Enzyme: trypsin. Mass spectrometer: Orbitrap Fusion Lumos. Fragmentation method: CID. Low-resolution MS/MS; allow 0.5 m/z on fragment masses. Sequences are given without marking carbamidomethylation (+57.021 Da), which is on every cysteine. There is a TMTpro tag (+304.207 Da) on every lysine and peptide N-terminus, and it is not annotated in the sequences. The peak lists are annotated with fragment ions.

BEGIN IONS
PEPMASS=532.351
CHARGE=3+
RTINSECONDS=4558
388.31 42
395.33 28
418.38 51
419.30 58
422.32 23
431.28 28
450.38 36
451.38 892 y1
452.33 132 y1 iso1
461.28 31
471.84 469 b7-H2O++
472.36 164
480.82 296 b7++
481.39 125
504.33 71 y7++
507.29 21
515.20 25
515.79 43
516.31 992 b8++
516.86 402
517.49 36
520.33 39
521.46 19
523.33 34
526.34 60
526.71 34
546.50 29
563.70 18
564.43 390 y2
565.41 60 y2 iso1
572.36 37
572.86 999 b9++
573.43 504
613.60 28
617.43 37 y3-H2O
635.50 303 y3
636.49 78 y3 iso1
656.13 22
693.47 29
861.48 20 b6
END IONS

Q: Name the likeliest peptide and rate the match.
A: {"LIGTATVALK": 0.99}

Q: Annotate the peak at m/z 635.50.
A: The m/z 635.50 peak is y3, meaning the last 3 residues (ALK), charge 1+.

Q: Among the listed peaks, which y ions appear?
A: y1, y2, y3 and y7.

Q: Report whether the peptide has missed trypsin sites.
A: Missed sites: 0.

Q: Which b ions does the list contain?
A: b6, b7, b8 and b9.